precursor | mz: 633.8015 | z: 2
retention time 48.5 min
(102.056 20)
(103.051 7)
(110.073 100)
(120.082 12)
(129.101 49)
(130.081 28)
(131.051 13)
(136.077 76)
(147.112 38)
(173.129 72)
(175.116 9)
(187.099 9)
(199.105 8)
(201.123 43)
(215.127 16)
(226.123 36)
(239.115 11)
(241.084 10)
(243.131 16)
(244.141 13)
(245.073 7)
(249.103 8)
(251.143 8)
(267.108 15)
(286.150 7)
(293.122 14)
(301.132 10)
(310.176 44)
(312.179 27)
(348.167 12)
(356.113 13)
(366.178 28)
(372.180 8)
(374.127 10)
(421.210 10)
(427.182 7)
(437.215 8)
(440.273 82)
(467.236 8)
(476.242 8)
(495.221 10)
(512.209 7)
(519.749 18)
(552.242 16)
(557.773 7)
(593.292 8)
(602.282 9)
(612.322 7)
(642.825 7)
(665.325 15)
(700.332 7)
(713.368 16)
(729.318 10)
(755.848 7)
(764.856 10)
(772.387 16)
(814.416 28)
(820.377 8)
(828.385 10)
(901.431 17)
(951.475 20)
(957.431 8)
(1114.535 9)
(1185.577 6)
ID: DLHEGIYEYK
Confidence in the match: 0.99
Modifications: none
Calculated mass: 1265.5928 Da
Observed mass: 1265.588 Da
Order not shown by the fragments: D1-L2
Interpreted peaks:
147.112 y_1
310.176 y_2
602.282 y_4
772.387 y_6
901.431 y_7
519.749 y_8^2
366.178 b_3
495.221 b_4
552.242 b_5
665.325 b_6
828.385 b_7
957.431 b_8
129.101 y_1-H2O
421.210 y_3-H2O
348.167 b_3-H2O
201.123 a_2
437.215 internal LHEG
102.056 imm. E
110.073 imm. H
136.077 imm. Y

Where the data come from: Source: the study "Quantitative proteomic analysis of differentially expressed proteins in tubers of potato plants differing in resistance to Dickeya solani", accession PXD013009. In terms of species, the sample is from Solanum tuberosum. Recorded for this sample: material: tuber tissue. Peptides were generated by digestion with trypsin. The spectra were recorded on Q Exactive.